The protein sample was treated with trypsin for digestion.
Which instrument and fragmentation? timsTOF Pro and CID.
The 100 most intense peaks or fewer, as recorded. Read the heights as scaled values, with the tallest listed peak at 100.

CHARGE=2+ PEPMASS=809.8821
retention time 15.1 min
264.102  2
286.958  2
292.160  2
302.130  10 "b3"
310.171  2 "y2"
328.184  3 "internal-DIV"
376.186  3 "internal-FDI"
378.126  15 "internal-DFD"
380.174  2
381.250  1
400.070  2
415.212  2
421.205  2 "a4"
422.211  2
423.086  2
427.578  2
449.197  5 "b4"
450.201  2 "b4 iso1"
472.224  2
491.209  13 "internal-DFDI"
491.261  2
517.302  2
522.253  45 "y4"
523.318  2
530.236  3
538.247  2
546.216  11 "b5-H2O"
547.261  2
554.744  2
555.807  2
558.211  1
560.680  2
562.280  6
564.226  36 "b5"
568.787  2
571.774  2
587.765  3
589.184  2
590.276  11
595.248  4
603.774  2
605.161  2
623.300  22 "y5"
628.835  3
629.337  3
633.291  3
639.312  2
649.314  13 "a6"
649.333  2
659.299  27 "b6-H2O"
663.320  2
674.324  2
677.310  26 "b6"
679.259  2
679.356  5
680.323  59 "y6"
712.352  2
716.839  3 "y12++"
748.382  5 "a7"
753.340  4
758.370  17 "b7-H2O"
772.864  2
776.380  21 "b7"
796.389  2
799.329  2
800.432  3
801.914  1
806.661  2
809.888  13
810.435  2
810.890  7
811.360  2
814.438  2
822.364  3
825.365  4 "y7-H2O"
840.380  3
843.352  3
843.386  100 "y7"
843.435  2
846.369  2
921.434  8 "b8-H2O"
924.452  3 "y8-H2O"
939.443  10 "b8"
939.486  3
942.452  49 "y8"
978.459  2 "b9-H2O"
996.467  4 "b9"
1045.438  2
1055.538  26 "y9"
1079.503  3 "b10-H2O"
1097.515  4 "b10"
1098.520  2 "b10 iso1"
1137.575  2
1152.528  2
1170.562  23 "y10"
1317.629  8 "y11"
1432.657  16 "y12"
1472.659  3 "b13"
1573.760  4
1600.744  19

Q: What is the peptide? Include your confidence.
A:
#1 SVDFDIVYGTPDYK (confidence 99%)

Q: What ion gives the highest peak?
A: m/z 843.386 is due to y7, that is, the last 7 residues (YGTPDYK), charge 1+.

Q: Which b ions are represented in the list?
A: b3, b4, b5, b6, b7, b8, b9, b10 and b13.

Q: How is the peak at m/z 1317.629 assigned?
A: The peak at m/z 1317.629 is assigned to y11, which represents the last 11 residues (FDIVYGTPDYK), charge 1+.